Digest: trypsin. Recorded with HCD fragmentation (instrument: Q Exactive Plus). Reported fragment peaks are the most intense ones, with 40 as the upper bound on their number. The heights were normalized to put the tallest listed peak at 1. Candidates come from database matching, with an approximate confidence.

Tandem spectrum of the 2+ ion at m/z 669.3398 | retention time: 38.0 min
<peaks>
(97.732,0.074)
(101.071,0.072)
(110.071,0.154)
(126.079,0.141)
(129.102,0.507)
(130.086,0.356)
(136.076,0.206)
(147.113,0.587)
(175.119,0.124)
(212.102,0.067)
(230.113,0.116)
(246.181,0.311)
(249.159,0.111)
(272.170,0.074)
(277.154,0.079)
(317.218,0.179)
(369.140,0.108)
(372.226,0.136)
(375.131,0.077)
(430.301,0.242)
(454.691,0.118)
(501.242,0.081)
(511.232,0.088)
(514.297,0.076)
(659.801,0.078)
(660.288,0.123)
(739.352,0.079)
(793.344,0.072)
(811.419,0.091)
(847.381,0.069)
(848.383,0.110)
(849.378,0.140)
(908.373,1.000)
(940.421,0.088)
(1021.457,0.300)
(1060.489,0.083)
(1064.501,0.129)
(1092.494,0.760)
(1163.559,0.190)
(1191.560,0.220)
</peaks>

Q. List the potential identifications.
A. SRQEYEDIAVK (prob. 99%)

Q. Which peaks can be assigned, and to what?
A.
m/z 908.373: b7
m/z 1092.494: b9
m/z 147.113: y1
m/z 129.102: y1-H2O
m/z 130.086: y1-NH3
m/z 246.181: y2
m/z 1021.457: b8
m/z 430.301: y4
m/z 1191.560: b10
m/z 136.076: Imm-Y
m/z 1163.559: a10
m/z 317.218: y3
m/z 1064.501: a9
m/z 454.691: b7²⁺
m/z 511.232: b8²⁺
m/z 501.242: b4
m/z 793.344: b6
m/z 101.071: Imm-Q

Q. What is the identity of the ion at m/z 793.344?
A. At m/z 793.344 the ion is b6, which denotes the first 6 residues (SRQEYE), charge 1+.